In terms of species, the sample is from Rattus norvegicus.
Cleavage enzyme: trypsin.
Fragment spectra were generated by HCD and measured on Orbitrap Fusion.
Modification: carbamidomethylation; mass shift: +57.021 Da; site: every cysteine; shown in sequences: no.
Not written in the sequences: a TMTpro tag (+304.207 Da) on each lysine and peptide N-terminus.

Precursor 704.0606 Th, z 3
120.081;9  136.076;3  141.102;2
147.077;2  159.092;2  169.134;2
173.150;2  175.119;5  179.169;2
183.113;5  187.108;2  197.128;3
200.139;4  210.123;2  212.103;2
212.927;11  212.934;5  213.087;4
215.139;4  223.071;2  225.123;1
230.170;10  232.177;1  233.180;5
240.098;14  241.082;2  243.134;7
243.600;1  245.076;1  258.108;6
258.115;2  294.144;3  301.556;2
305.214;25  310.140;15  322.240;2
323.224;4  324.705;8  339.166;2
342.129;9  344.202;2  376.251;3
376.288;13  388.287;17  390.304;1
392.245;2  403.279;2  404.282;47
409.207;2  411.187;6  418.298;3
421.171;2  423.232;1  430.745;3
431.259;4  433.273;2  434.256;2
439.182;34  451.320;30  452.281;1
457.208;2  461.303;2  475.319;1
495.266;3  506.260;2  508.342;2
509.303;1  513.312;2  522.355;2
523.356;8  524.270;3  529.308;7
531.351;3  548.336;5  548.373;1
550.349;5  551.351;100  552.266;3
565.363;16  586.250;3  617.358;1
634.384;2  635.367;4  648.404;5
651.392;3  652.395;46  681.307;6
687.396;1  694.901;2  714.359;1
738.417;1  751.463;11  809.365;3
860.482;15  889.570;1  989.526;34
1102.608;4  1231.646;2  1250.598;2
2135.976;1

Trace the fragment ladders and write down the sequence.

A precursor at m/z 704.0606 with charge 3+ means a neutral mass of 2109.160 Da.

y ions: C-terminus first, starting mass water plus a proton (19.018):
y1 451.320: +432.302 = K(+304.21)
y2 565.363: +114.043 = N
y3 652.395: +87.032 = S
y4 751.463: +99.068 = V
What remains between the final y ion and the whole peptide (MH+)? 1358.70 = a gap that this step does not resolve

b series (read from the N-terminus; start 1.007, a proton):
b1 404.282: +403.275 = V with the terminal +304.21
b2 551.351: +147.069 = F
b3 648.404: +97.053 = P
b5 860.482: +212.078 = a gap consistent with D + P
b6 989.526: +129.044 = E
b7 1102.608: +113.082 = L/I
b8 1231.646: +129.038 = E

b 1231.646 plus y 751.463 differs from the neutral mass plus two protons by 128.07 = Q

Sequence with mass gaps: VFP<gap 212.078>ELEQVSNK. Read L as L or I.

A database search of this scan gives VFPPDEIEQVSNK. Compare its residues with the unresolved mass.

212.078: PD, 212.080 by calculation
The whole peptide comes to 2109.160 Da, against 2109.160 measured.

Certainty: near certain
Peak assignments:
mz,ion
451.320,y(1)
565.363,y(2)
652.395,y(3)
751.463,y(4)
404.282,b(1)
551.351,b(2)
648.404,b(3)
860.482,b(5)
989.526,b(6)
1102.608,b(7)
1231.646,b(8)
548.336,y(2)-NH3
634.384,y(3)-H2O
635.367,y(3)-NH3
431.259,y(5)-H2O++
376.288,a(1)
523.356,a(2)
187.108,int VS
213.087,int PD
215.139,int EI-CO
225.123,int EI-H2O
240.098,int EQ-H2O
243.134,int EI
245.076,int DE
258.108,int EQ
310.140,int PPD
342.129,int PDE
439.182,int PPDE
457.208,int FPPD
552.266,int PPDEI
681.307,int PPDEIE
120.081,immonium F
305.214,cleaved tag